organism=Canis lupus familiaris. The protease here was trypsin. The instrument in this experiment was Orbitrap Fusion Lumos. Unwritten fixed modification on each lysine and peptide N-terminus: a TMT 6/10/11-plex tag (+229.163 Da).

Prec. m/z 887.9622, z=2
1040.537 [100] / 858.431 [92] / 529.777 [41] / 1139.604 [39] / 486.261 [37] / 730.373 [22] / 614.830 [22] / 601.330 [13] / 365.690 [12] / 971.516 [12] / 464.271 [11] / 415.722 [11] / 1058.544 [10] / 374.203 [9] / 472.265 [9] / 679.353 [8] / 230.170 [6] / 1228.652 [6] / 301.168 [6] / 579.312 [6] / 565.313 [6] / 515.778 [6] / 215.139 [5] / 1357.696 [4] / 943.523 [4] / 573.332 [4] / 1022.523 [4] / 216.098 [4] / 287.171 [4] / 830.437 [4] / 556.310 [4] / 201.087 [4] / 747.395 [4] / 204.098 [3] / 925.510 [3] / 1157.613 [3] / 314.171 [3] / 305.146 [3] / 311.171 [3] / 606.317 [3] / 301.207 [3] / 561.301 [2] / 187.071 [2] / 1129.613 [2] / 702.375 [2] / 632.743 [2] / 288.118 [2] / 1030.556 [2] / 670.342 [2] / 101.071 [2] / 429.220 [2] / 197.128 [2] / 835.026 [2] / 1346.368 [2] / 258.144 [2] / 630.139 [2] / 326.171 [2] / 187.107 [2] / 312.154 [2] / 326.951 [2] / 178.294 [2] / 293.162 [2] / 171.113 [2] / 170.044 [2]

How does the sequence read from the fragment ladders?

The 2+ precursor ion, m/z 887.9622, has neutral mass 1773.910 Da.

The b ions, taken from the N-terminus, build up from a proton (1.007):
b1 301.207: +300.200 = A with the terminal +229.16
b2 464.271: +163.064 = Y
b3 601.330: +137.059 = H
b4 730.373: +129.043 = E
b5 858.431: +128.058 = Q
b6 971.516: +113.085 = L/I
b7 1058.544: +87.028 = S
b8 1157.613: +99.069 = V
b9 1228.652: +71.039 = A
b10 1357.696: +129.044 = E
Step from the final b ion to the whole peptide (MH+ - H2O): 399.21 = a gap (residues unknown)

These singly charged ions give only part of the sequence: AYHEQLSVAE<gap 399.21>. Leu and Ile weigh the same, so both are written L.

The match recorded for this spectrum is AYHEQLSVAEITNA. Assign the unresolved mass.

399.21: ITNA, 399.212 by calculation
The peptide's calculated mass is 1773.910 Da.

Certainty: 99%
Peak assignments:
  101.07 Imm-Q
  171.11 int. VA
  187.07 y2-NH3
  187.11 int. SV
  197.13 int. IT-H2O
  201.09 int. AE
  204.10 y2
  215.14 int. IT
  216.10 int. TN
  230.17 tag ion
  258.14 int. SVA
  288.12 y3-NH3
  301.21 b1
  305.15 y3
  314.17 int. AEI
  464.27 b2
  529.78 b7++
  573.33 a3
  579.31 b8++
  601.33 b3
  606.32 b9-NH3++
  614.83 b9++
  670.34 b10-H2O++
  679.35 b10++
  702.38 a4
  730.37 b4
  830.44 a5
  858.43 b5
  943.52 a6
  971.52 b6
  1030.56 a7
  1040.54 b7-H2O
  1058.54 b7
  1129.61 a8
  1139.60 b8-H2O
  1157.61 b8
  1228.65 b9
  1357.70 b10